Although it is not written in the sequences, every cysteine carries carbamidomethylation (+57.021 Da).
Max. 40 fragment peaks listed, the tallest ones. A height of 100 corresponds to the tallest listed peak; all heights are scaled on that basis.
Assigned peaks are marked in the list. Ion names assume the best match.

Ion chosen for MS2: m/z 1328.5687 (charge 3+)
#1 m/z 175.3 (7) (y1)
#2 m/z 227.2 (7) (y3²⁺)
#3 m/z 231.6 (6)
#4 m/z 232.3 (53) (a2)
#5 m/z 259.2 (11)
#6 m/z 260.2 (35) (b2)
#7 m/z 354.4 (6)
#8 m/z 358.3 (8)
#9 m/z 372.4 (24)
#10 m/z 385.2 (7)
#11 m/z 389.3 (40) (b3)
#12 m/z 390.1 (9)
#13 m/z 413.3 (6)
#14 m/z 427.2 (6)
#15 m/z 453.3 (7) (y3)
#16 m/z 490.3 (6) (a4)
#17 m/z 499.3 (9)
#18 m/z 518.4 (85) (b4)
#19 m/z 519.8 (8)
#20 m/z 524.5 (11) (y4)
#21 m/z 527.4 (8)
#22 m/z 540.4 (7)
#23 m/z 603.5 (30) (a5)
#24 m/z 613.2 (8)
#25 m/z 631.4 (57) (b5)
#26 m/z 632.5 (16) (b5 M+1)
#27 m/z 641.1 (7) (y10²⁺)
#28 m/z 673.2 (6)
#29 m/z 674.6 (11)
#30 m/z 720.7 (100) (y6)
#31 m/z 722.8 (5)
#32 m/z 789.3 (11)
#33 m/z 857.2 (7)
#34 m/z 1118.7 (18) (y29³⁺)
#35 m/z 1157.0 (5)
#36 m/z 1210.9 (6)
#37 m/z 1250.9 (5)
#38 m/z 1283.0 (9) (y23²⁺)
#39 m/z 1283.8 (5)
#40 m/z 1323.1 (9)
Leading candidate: CVEELPEWNFDGSSTFQSEGSN(deam)SDM(ox)YLHPVAMFR (0.30); else CVEELPEWNFDGSSTFQSEGSNSDM(ox)YLHPVAMFR as its M+1 isotope (0.25); else CVEELPEWNFDGSSTFQ(deam)SEGSNSDM(ox)YLHPVAMFR (0.20); else CVEELPEWN(deam)FDGSSTFQSEGSNSDM(ox)YLHPVAMFR (0.05)

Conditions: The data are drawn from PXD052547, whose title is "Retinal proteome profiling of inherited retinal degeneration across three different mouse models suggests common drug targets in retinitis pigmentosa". The sample was taken from Mus musculus. The study profiles the retinal proteome of three inherited retinal degeneration mouse models (rd10, RhoP23H/WT and Rpe65 knockout) against age- and sex-matched wild-type mice to find shared disease pathways and drug targets in retinitis pigmentosa. Cohorts were raised at two institutions and measured in three facilities with data-dependent or data-independent acquisition. The runs here are P23H heterozygous retinas from one data-dependent acquisition cohort. The sample: material: retina; genotype: RhoP23H/WT heterozygous; health: retinitis pigmentosa model (autosomal dominant). Protein cleavage by trypsin. How were the spectra acquired? On Orbitrap Fusion Lumos, using HCD. Fragments were measured at unit resolution, so match them within 0.5 m/z.